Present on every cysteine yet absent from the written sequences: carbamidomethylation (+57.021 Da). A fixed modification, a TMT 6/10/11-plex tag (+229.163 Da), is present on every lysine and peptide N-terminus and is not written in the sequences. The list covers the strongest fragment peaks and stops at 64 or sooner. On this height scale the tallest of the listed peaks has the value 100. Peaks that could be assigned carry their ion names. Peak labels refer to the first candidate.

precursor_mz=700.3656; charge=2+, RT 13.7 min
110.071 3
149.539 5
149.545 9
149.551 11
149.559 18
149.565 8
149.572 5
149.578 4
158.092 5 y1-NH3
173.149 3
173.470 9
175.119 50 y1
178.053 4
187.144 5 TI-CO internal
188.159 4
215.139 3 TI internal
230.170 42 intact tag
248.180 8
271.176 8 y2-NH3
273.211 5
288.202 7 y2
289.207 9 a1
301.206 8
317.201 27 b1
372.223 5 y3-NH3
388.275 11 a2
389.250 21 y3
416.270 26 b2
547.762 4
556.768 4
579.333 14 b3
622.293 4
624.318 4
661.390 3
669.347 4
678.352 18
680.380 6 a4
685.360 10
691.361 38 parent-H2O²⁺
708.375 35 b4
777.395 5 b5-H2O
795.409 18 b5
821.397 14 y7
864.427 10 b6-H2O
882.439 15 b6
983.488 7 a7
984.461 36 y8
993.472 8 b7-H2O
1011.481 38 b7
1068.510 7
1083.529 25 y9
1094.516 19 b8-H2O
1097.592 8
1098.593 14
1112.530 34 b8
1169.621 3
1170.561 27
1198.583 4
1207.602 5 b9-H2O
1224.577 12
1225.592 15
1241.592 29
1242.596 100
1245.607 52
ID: SVYESSETIR [99%]
PTMs: only the fixed ones
Elemental formula: C57[13C]4H99N14[15N]O22
Error: -1.9 ppm
Bond coverage: 9 of 9
Organism: Chaetomium thermophilum
Neutral mass: 1398.717 Da
Stretches of unproven order: none

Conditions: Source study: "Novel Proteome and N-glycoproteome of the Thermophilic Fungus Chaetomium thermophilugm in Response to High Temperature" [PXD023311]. In terms of species, the sample is from Thermochaetoides thermophila. The sample: strain: CGMCC 3.17990; material: mycelium; medium: CCM medium; time: 3 days growth; temperature: 30, 50 and 55 °C mixed in one TMT set; fraction: 7. The protein sample was treated with trypsin for digestion. MS/MS on Q Exactive Plus, fragmentation by HCD.